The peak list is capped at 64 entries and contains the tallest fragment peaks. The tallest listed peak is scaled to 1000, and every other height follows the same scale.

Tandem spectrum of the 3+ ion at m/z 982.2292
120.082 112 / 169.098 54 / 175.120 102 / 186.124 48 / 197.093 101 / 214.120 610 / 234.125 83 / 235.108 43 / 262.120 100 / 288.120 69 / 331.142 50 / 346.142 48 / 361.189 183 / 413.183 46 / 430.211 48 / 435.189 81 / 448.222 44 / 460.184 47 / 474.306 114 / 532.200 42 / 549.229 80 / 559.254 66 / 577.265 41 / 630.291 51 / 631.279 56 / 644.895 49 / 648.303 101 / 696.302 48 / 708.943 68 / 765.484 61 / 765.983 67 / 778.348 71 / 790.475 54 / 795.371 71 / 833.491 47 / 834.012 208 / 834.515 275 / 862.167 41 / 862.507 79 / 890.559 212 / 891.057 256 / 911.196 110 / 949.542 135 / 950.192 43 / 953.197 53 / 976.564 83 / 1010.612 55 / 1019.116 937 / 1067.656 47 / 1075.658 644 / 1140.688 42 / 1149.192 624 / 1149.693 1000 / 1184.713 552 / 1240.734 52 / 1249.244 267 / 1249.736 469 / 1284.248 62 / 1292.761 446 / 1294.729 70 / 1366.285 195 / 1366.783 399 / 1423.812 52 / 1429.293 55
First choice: VNFSEAFIAWIHIKALRVFVESVLR
ID confidence: 99%
Calculated mass: 2943.6487 Da
Intensity explained: 89%
Organism: Homo sapiens
Peak identities:
m/z 1149.69: y19++ M+1
m/z 1019.12: y17++
m/z 1075.66: y18++
m/z 1149.19: y19++
m/z 214.12: b2
m/z 1184.71: y20++
m/z 1249.74: y21++ M+1
m/z 1292.76: y22++
m/z 1366.78: y23++ M+1
m/z 834.52: y14++ M+1
m/z 1249.24: y21++
m/z 891.06: y15++ M+1
m/z 890.56: y15++
m/z 834.01: y14++
m/z 1366.29: y23++
m/z 361.19: b3
m/z 474.31: y4
m/z 120.08: immonium F
m/z 911.20: y23+++
m/z 175.12: y1
m/z 648.30: b6
m/z 197.09: b2-NH3
m/z 262.12: int. NF
m/z 234.13: int. NF-CO
m/z 435.19: int. FSEA
m/z 862.51: y22+++ M+1
m/z 795.37: b7
m/z 778.35: b7-NH3
m/z 288.12: int. SEA
m/z 708.94: y12++
m/z 765.98: y13++ M+1
m/z 559.25: b5-H2O
m/z 765.48: y13++
m/z 631.28: b6-NH3
m/z 1010.61: y17-NH3++
m/z 630.29: b6-H2O
m/z 644.90: y11++
m/z 186.12: a2
m/z 430.21: b4-H2O
m/z 448.22: b4
m/z 235.11: int. FS
m/z 1140.69: y19-NH3++
m/z 577.27: b5
m/z 862.17: y22+++

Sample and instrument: Organism of origin: Homo sapiens. The proteins underwent trypsin digestion. Fragmentation: HCD.